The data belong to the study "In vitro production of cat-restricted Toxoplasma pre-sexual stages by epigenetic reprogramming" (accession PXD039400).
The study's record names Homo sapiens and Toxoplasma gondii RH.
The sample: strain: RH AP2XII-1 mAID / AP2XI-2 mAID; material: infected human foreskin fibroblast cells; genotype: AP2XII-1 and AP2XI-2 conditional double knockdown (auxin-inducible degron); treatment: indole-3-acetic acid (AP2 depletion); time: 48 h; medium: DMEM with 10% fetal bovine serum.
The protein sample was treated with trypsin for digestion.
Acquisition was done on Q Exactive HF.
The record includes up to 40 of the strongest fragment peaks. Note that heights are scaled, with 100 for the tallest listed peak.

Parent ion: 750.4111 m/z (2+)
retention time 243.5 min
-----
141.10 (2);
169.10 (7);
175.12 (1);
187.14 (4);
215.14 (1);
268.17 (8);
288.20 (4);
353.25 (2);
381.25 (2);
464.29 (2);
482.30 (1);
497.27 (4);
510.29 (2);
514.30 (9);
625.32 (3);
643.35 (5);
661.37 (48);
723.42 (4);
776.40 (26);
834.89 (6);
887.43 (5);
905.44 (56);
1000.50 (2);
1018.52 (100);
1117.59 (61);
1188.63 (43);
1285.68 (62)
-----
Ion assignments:
175.12 → y1
288.20 → y2
514.30 → y4
661.37 → y5
776.40 → y6
905.44 → y7
1018.52 → y8
1117.59 → y9
1188.63 → y10
1285.68 → y11
643.35 → y11²⁺
215.14 → b2
482.30 → b5
497.27 → y4-NH3
887.43 → y7-H2O
464.29 → b5-H2O
187.14 → a2
141.10 → int PA-CO
169.10 → int PA
268.17 → int PAV
381.25 → int LPAV
510.29 → int PAVLE
625.32 → int PAVLED
First choice: TLPAVLEDFPEIR
Certainty: 99%
Modifications: none | Chemical formula: C69H110N16O21 | Precursor error: +3.0 ppm | Share of listed intensity explained: 97% | Bond coverage: 10 of 12 | Species: Toxoplasma gondii | Order not fixed by the main ion series: T1-L2, P10-E11